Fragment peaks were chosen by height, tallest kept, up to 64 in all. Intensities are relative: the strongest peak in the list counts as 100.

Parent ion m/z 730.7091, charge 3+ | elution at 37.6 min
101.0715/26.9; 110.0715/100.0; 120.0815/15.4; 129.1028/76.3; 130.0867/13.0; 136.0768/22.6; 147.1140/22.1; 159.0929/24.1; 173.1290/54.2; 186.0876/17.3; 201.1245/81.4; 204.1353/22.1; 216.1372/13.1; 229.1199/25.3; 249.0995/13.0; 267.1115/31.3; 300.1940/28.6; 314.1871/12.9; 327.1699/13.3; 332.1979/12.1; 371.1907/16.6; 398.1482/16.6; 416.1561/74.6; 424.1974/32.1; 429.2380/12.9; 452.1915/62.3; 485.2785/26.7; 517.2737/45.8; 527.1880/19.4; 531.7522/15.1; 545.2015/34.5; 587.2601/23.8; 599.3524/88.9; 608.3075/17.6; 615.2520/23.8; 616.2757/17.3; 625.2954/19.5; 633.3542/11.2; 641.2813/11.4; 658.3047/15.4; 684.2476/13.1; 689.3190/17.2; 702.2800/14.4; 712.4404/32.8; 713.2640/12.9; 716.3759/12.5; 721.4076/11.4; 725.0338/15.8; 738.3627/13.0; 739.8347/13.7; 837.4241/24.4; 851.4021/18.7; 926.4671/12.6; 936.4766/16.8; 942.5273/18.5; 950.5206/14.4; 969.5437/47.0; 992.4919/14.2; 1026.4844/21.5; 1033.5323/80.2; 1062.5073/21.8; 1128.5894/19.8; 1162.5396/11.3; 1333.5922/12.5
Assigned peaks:
147.1140,y(1) +K
204.1353,y(2) +G
332.1979,y(3) +Q
599.3524,y(6) +PGL
712.4404,y(7) +I
942.5273,y(9) +ET
1128.5894,y(10) +W
216.1372,b(2) +SK
1062.5073,b(9)
531.7522,b(9)^2+
689.3190,b(11)^2+ +WE
739.8347,b(12)^2+ +T
129.1028,y(1)-H2O
130.0867,y(1)-NH3
485.2785,y(5)-NH3
327.1699,b(3)-H2O
616.2757,b(10)-NH3^2+
725.0338,precursor-NH3^3+
101.0715,Q immonium
110.0715,H immonium
159.0929,W immonium
Peptide candidates: {"SKEHDSLQHWETIPGLQGK": 0.99}
Precursor mass error: +8.6 ppm | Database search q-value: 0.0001 | Organism: Saccharomyces cerevisiae | Neutral mass: 2189.105 Da

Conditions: The sample comes from Saccharomyces cerevisiae. Conditions of this sample: material: mitochondria; genotype: fmp40 deletion; method: Orbitrap Exploris 480, DDA positive mode. The digest was prepared with trypsin. MS/MS fragmentation: HCD.